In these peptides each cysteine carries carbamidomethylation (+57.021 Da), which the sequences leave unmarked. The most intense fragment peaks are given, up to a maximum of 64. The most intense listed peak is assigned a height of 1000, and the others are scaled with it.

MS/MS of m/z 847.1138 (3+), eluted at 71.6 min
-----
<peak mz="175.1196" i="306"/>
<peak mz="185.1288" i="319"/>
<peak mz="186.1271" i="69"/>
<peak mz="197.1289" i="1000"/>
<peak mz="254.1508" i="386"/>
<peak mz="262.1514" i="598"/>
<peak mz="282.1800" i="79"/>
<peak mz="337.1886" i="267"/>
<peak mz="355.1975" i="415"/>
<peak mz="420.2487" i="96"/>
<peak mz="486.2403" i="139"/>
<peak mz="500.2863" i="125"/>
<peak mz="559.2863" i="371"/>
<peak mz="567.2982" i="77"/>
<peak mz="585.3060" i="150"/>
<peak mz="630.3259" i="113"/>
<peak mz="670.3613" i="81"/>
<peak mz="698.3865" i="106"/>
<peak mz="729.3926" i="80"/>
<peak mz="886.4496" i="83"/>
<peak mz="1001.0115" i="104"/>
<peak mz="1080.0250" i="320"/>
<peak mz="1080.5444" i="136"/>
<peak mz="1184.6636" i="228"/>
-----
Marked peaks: y1 = 175.1196, b2 = 185.1288, int. PV = 197.1289, int. PVG = 254.1508, y2 = 262.1514, b3 = 282.1800, int. PVGT = 355.1975, int. PVGTM = 486.2403, y5 = 559.2863, int. PVGTMV = 585.3060, y6 = 630.3259, b7 = 670.3613, y7 = 729.3926, y19++ = 1001.0115
ID: AIPVGTMVLVDGDRGTVEVAPAESR, fairly high
Modified residues: none | Elemental formula: C108H183N31O37S | Intensity explained: 73% | Bond coverage: 9 of 24 | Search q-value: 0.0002 | Observed mass: 2538.320 Da | Residues the ladder does not order: A1-I2, V4-T6, V8-E18, P21-E23

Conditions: The material is from Microbacterium sp. Sample details: strain: HG3. Enzyme used for proteolysis: trypsin. Tandem mass spectra were obtained on Q Exactive HF.